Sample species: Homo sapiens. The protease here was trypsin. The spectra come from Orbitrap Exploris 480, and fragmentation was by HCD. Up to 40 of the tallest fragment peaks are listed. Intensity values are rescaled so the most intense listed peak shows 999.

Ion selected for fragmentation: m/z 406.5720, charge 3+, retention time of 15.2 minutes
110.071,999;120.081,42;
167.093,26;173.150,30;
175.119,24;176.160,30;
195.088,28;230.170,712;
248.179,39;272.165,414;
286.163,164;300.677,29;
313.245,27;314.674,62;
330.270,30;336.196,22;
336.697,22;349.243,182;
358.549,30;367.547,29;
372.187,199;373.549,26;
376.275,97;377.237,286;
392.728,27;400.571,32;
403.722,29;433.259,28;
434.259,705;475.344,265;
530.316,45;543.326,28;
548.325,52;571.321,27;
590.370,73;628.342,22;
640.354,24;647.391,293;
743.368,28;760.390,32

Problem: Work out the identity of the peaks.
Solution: y2 = 475.344, y3 = 590.370, y4 = 647.391, y5^2 = 392.728, b1 = 377.237, b2 = 434.259, b3 = 571.321, b3^2 = 286.163, b4 = 628.342, b4^2 = 314.674, b5 = 743.368, b5^2 = 372.187, a1 = 349.243, a3 = 543.326, prec-H2O^3 = 400.571, internal GH-CO = 167.093, internal GH = 195.088, internal GDK(+229.16) = 530.316, imm(H) = 110.071, imm(F) = 120.081, tag ion = 230.170

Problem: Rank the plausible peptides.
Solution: (+229.16)-FGHGDK(+229.16)V - 0.95